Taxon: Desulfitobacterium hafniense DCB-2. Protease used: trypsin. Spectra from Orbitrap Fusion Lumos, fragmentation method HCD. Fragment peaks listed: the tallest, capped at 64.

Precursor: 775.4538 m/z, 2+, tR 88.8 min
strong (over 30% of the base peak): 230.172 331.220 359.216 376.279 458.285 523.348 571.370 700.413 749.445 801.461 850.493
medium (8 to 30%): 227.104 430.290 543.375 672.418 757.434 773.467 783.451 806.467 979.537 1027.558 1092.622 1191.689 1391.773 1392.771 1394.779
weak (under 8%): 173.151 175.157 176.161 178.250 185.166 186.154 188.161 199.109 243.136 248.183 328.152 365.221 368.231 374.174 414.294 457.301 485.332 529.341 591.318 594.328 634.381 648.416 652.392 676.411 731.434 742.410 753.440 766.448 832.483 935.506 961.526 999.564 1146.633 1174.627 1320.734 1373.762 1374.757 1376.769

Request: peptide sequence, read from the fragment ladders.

The 2+ precursor ion, m/z 775.4538, has neutral mass 1548.893 Da.

Series: y; read from: C-terminus; start: water plus a proton (19.018):
y1 376.279: +357.261 = K(+229.16)
y2 523.348: +147.069 = F
y3 652.392: +129.044 = E
y4 749.445: +97.053 = P
y5 850.493: +101.048 = T
y6 979.537: +129.044 = E
y7 1092.622: +113.085 = L/I
y8 1191.689: +99.067 = V
Last y ion to whole peptide (MH+): 358.21 = E with the terminal +229.16

The b ladder begins at 1.007 (a proton) and is read from the N-terminus:
b1 359.216: +358.209 = E with the terminal +229.16
b2 458.285: +99.069 = V
b3 571.370: +113.085 = L/I
b4 700.413: +129.043 = E
b5 801.461: +101.048 = T
b7 1027.558: +226.097 = a gap, perhaps E + P
b8 1174.627: +147.069 = F
Gap between the last b ion and the whole peptide (MH+, less water): 357.26 = K(+229.16)

The matching peptide is [TMT6plex]-EVLETPEFK[TMT6plex]; 1548.881 Da is its calculated mass. These steps cannot tell L from I.

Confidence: secure, 99%
Interpreted peaks: internal TP at 199.11, internal PE at 227.10, tag ion at 230.17, internal LE at 243.14, internal ETP at 328.15, a(1) at 331.22, b(1) at 359.22, internal PEF at 374.17, y(1) at 376.28, a(2) at 430.29, b(2) at 458.29, y(2) at 523.35, a(3) at 543.38, b(3) at 571.37, y(3)-H2O at 634.38, y(3) at 652.39, a(4) at 672.42, b(4) at 700.41, y(4)-H2O at 731.43, y(4) at 749.45, parent-H2O++ at 766.45, a(5) at 773.47, b(5)-H2O at 783.45, b(5) at 801.46, y(5)-H2O at 832.48, y(5) at 850.49, y(6)-H2O at 961.53, y(6) at 979.54, a(7) at 999.56, b(7) at 1027.56, y(7) at 1092.62, a(8) at 1146.63, b(8) at 1174.63, y(8) at 1191.69